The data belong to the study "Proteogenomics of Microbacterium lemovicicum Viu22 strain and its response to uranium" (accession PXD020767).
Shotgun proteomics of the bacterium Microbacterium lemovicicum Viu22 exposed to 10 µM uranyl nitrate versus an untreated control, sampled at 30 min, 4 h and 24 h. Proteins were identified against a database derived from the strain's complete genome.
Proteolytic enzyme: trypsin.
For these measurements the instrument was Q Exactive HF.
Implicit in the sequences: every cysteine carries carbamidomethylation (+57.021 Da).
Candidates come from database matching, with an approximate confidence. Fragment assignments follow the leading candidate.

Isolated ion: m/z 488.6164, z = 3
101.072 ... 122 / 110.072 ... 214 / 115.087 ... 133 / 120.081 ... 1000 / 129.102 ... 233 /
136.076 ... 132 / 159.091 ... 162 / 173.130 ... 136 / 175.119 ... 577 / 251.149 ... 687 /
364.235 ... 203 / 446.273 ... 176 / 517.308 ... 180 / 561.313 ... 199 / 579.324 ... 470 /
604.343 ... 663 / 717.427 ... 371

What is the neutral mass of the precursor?
Taking the proton mass 1.00728 off the m/z and then multiplying by 3 gives 1462.827 Da.

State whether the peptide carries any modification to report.
None.

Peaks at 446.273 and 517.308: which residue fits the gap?
Subtraction gives 71.035, which matches the residue mass of alanine (A) (71.037).

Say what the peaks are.
175.12 -> y1; 446.27 -> y4; 517.31 -> y5; 604.34 -> y6; 717.43 -> y7; 251.15 -> b2; 364.24 -> b3; 579.32 -> b5; 561.31 -> b5-18; 101.07 -> Q immonium; 110.07 -> H immonium

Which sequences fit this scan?
LHLSQPALSASLAR
Chance of being right: 99%